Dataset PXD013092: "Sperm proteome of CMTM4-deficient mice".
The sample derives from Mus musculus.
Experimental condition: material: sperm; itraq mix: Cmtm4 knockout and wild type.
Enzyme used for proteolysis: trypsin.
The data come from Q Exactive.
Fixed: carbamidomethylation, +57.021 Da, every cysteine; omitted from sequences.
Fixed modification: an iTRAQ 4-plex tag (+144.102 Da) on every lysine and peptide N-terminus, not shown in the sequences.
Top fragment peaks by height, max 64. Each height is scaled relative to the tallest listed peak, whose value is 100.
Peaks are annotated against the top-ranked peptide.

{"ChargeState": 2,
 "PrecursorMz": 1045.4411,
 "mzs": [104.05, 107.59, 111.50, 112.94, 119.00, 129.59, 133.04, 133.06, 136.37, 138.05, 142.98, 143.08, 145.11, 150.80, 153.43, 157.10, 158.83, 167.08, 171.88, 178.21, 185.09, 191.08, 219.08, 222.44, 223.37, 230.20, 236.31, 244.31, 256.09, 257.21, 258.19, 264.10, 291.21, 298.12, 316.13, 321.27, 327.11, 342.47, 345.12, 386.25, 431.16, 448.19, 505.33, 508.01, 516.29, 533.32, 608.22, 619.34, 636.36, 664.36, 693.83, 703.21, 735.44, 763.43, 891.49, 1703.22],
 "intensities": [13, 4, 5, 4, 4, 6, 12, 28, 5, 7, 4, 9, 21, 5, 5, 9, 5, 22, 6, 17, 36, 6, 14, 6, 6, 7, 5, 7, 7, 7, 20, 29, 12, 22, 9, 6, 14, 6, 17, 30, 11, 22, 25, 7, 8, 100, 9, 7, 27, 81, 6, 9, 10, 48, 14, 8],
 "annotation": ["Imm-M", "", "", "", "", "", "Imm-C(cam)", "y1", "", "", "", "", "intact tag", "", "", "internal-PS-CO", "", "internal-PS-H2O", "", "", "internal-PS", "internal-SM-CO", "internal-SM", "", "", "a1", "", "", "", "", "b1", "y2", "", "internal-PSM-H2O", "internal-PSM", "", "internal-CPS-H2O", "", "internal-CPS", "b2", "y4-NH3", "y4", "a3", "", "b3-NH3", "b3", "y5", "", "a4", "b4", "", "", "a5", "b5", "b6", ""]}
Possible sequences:
1. LQFMVQGCENMCPSMN (very strong)
Molecular formula: C82[13C]3H136N23[15N]O27S5; Calculated monoisotopic mass: 2088.8681 Da; Mass error: -0.2 ppm; Intensity explained: 78%; Observed mass: 2088.868 Da